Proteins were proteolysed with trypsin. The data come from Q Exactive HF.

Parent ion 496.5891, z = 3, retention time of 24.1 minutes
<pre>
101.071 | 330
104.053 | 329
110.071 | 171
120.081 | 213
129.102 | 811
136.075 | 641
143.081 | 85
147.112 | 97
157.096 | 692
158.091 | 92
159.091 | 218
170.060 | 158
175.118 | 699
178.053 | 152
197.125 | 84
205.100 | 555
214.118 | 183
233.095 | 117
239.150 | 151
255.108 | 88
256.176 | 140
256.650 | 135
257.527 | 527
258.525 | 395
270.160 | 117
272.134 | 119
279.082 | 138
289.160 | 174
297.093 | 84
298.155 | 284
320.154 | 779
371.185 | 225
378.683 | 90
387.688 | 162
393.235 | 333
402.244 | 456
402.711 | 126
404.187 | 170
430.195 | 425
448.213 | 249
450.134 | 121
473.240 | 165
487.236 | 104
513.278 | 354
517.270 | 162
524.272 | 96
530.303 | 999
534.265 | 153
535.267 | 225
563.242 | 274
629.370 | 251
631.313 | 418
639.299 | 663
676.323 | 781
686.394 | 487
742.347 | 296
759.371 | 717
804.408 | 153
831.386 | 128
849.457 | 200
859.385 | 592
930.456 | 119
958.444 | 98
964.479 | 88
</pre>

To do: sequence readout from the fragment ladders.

The precursor sits at m/z 496.5891 with charge 3+, so the neutral mass is 1486.745 Da.

y series from the C-terminal end, starting value H2O + H+ (19.018):
y1 175.118: +156.100 = R
y2 289.160: +114.042 = N
y3 402.244: +113.084 = L/I
y4 530.303: +128.059 = Q
y5 629.370: +99.067 = V
y6 686.394: +57.024 = G
y7 849.457: +163.063 = Y
y8 964.479: +115.022 = D
From the final y ion to the whole peptide (MH+): 523.27 = a gap of unknown composition

From a start of one proton (1.007), the b ions read from the N-terminal end:
b2 256.176: +255.169 = a gap that fits R + V (order open)
b3 393.235: +137.059 = H
b4 524.272: +131.037 = M
b5 639.299: +115.027 = D
b7 859.385: +220.086 = a gap that fits G + Y (order open)
b8 958.444: +99.059 = V

Putting the steps together: [255.169]HMDYGVQLNR. This is not a full sequence. L = Leu or Ile.

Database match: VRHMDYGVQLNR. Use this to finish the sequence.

Gap 255.169 -> VR (255.170)
The whole peptide comes to 1486.746 Da, against 1486.745 measured.

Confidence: 0.99
Matched peaks: Q immonium 101.071; M immonium 104.053; H immonium 110.071; b2-NH3^2 120.081; internal GV-CO 129.102; Y immonium 136.075; internal GV 157.096; y1-NH3 158.091; y1 175.118; b2-NH3 239.150; b2 256.176; y2-NH3 272.134; y2 289.160; b5^2 320.154; b3 393.235; y3 402.244; b7^2 430.195; internal YGVQ 448.213; y4-NH3 513.278; b4 524.272; y4 530.303; y5 629.370; b5 639.299; y6 686.394; a7 831.386; y7 849.457; b7 859.385; a8 930.456; b8 958.444; y8 964.479